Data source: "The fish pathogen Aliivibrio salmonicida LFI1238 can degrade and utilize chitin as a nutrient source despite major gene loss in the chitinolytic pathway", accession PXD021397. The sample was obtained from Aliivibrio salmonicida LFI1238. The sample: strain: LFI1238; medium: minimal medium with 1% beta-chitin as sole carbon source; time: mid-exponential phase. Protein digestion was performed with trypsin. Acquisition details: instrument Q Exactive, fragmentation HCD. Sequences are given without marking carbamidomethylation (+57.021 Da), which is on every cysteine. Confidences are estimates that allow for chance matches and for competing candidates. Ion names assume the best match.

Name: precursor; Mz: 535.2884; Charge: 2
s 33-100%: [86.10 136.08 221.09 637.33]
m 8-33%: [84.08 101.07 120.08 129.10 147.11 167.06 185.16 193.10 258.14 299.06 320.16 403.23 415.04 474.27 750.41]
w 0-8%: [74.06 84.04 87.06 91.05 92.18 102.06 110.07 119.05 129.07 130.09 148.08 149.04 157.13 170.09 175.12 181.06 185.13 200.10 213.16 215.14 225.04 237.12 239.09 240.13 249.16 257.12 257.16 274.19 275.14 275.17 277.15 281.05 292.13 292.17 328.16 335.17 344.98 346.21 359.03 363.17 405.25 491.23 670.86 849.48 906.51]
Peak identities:
| m/z | ion |
|---|---|
| 84.04 | imm Q-NH3 |
| 84.08 | imm K-NH3 |
| 86.10 | imm L/I |
| 101.07 | imm Q |
| 129.07 | AG internal |
| 129.10 | y1-H2O |
| 130.09 | y1-NH3 |
| 136.08 | imm Y |
| 147.11 | y1 |
| 185.16 | VI-CO internal |
| 193.10 | a2 |
| 200.10 | AQ internal |
| 213.16 | VI internal |
| 221.09 | b2 |
| 249.16 | IY-CO internal |
| 257.12 | GAQ internal |
| 257.16 | y2-H2O |
| 258.14 | y2-NH3 |
| 275.17 | y2 |
| 277.15 | IY internal |
| 292.13 | YAG internal |
| 292.17 | a3 |
| 320.16 | b3 |
| 328.16 | AGAQ internal |
| 346.21 | y3 |
| 363.17 | YAGA internal |
| 403.23 | y4 |
| 474.27 | y5 |
| 637.33 | y6 |
| 750.41 | y7 |
| 849.48 | y8 |
| 906.51 | y9 |
What it could be:
1. YGVIYAGAQK	firm, 99%
Modified residues: none | Elemental formula: C50H76N12O14 | Monoisotopic mass: 1068.5604 Da | Intensity explained: 73% | Bonds covered: 9 of 9 | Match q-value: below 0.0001 | Protein: Phosphoserine aminotransferase (serC, B6EHR4) | Protein positions: 187-196 | Stretches of unproven order: none